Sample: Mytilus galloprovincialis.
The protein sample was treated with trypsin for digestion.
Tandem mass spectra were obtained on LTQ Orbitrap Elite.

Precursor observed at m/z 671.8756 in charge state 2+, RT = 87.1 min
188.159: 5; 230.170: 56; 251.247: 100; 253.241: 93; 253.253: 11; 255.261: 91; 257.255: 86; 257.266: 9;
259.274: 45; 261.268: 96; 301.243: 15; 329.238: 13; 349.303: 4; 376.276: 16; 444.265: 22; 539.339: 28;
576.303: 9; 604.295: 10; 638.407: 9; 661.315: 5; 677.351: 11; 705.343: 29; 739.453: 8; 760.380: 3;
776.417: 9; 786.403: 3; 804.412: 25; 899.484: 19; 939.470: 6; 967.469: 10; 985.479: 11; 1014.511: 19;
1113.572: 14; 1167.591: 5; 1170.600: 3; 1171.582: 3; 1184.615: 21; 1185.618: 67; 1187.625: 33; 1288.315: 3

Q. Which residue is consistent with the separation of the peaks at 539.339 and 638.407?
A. gap=99.068; residue=valine (V); residue mass=99.068

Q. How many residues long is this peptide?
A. 7 amino acid residues.

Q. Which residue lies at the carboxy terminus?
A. Lysine, symbol K.

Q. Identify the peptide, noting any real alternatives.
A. (+229.16)-VDC(+57.02)TVYK(+229.16), probability 0.99

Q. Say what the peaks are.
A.
230.170: whole tag
301.243: a1
329.238: b1
376.276: y1
444.265: b2
539.339: y2
576.303: a3
604.295: b3
638.407: y3
677.351: a4
705.343: b4
739.453: y4
776.417: a5
786.403: b5-H2O
804.412: b5
899.484: y5
967.469: b6
1014.511: y6